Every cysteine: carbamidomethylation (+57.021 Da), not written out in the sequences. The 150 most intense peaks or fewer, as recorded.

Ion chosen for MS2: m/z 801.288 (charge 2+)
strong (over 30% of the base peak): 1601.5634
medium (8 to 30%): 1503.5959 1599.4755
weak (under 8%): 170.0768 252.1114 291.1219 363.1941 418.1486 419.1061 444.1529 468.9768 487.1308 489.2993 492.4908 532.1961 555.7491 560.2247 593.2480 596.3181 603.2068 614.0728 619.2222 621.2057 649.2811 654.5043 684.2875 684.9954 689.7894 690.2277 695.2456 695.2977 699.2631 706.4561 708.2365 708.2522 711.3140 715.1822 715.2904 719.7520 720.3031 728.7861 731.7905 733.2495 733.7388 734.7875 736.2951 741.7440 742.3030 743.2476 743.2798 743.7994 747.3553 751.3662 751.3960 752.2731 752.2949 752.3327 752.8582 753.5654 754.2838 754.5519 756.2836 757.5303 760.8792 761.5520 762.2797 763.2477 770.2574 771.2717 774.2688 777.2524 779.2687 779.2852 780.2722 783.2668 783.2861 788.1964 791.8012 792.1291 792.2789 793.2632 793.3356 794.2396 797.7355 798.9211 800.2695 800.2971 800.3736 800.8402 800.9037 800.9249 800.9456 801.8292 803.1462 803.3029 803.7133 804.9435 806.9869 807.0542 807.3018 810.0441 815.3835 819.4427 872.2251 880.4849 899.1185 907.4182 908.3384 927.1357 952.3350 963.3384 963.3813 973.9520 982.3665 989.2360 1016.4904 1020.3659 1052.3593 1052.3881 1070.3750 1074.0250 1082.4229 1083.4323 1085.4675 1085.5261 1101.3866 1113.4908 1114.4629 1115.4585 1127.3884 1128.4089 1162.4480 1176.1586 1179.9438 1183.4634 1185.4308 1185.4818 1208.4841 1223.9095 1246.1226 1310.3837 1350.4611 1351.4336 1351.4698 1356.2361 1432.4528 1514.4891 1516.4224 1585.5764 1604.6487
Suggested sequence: HNSTTSS[Phospho]TSSGGY[Phospho]R, very low; alternatively HNSTTSSTS[Phospho]SGGY[Phospho]R, very low; alternatively HNSTTSSTSS[Phospho]GGY[Phospho]R, very low; alternatively HNSTTS[Phospho]STSSGGY[Phospho]R, very low
These differ only in where the modification sits.
Peak identities under the best match: b2 252.1114, y2 418.1486, y4 532.1961, y5 619.2222, precursor-H3PO4^2 752.2949, b7-H2O 777.2524, precursor-H2O^2 792.2789, y7 807.3018, y9-H3PO4 963.3384, b10-H2O 1052.3593, b10 1070.3750, b11 1127.3884, y12 1350.4611, y12+i 1351.4698, precursor 1601.5634

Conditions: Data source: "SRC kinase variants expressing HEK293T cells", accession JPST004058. The sample was prepared from Homo sapiens. The sample: strain: HEK293T; material: cell lysate; extract: TiO2 phosphopeptide enrichment. Protein cleavage by trypsin.